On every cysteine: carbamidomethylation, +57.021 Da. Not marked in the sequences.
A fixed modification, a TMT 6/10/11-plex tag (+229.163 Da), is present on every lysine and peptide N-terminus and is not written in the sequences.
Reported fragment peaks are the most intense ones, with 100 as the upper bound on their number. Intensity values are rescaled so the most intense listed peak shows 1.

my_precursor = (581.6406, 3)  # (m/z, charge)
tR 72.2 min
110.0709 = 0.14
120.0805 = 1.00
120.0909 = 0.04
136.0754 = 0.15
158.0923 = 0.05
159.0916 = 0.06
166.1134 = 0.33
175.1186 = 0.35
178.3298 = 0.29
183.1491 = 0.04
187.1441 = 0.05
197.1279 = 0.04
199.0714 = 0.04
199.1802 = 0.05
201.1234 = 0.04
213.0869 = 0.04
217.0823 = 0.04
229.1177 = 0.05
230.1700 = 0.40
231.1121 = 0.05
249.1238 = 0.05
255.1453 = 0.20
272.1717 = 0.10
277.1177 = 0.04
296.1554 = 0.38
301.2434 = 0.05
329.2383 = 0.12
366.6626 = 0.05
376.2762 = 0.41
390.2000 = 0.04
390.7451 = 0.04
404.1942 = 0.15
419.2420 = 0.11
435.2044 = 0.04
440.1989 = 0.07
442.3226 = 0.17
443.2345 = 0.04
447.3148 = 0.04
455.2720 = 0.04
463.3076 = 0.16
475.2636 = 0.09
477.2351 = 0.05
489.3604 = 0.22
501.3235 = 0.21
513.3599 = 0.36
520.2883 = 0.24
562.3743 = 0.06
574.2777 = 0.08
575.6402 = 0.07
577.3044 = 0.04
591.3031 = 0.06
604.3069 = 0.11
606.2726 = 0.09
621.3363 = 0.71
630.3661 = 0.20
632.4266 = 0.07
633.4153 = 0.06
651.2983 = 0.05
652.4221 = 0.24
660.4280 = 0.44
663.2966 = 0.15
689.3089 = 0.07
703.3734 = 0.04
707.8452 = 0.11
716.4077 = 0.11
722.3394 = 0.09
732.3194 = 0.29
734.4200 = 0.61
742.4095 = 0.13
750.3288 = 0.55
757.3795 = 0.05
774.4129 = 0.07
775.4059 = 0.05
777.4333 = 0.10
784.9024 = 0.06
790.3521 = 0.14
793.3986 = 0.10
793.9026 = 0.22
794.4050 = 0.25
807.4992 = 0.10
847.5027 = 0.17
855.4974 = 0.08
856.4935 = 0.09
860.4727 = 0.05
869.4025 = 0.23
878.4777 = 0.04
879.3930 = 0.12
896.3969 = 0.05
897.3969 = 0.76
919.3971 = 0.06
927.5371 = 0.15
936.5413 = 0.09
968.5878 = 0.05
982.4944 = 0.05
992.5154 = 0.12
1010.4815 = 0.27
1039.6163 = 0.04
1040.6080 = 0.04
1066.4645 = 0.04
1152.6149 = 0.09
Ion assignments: y1 = 175.12; y2 2+ = 166.11; y4 = 591.30; y4 2+ = 296.16; y6 2+ = 404.19; y10 2+ = 651.30; y11 2+ = 707.85; b1 = 329.24; b2 = 442.32; b3 = 513.36; b4 = 660.43; b5 = 807.50; b6 = 936.54; b8 = 1152.61; b11 2+ = 784.90; y1-NH3 = 158.09; y3-NH3 = 443.23; y4-NH3 = 574.28; y5-NH3 = 689.31; y6-NH3 = 790.35; y7-NH3 = 919.40; y8-NH3 = 1066.46; a1 = 301.24; precursor-H2O 3+ = 575.64; imm F = 120.08; cleaved tag = 230.17
Sequences that fit:
1. VLAFFETDMERR (prob. 99%)
PTMs: only the fixed ones; Elemental formula: C75[13C]4H124N19[15N]O22S; Mass error: -1.4 ppm; Bond coverage: 9 of 11; Taxon: Homo sapiens; Observed mass: 1741.900 Da; Order not shown by the fragments: T7-D8, M9-E10

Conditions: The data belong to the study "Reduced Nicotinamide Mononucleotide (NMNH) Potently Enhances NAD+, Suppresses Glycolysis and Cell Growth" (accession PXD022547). organism=Homo sapiens. Recorded for this sample: material: cultured cells. The protein sample was treated with trypsin for digestion. Mass spectrometer Orbitrap Fusion Lumos, fragmentation HCD.